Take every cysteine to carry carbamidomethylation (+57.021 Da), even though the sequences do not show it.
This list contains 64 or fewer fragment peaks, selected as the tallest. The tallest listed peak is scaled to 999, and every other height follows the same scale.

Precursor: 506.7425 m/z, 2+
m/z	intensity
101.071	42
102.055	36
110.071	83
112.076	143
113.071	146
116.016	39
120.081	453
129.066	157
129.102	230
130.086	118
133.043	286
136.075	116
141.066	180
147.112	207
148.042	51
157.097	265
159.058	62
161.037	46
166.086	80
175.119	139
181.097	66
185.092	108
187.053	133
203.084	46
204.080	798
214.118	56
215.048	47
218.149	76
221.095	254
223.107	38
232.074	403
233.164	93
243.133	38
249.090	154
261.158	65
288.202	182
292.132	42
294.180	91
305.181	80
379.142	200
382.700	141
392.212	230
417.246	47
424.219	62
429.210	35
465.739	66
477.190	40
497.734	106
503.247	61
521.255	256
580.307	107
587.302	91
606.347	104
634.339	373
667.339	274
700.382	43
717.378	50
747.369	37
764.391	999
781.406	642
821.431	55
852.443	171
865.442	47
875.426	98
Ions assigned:
ion	m/z
y1 +K	147.11
y2 +A	218.15
y3 +S	305.18
y4 +S	392.21
y5 +E	521.26
y6 +L	634.34
y7 +F	781.41
y8 +A	852.44
b2 +CA	232.07
b3 +F	379.14
y1-H2O	129.10
y1-NH3	130.09
y5-H2O	503.25
a1	133.04
a2	204.08
p-H2O(2+)	497.73
int(FL-CO)	233.16
int(LE)	243.13
int(FL)	261.16
immonium E	102.06
immonium F	120.08
Peptide matches:
- CAFLESSAK (confidence 99%)
Molecular formula: C43H69N11O15S
Theoretical neutral mass: 1011.4695 Da
Mass error: +0.9 ppm
Backbone bonds with an ion: 8 of 8

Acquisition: Sampled organism(s): Homo sapiens. Recorded for this sample: fraction: 01. Fragmentation was done with HCD.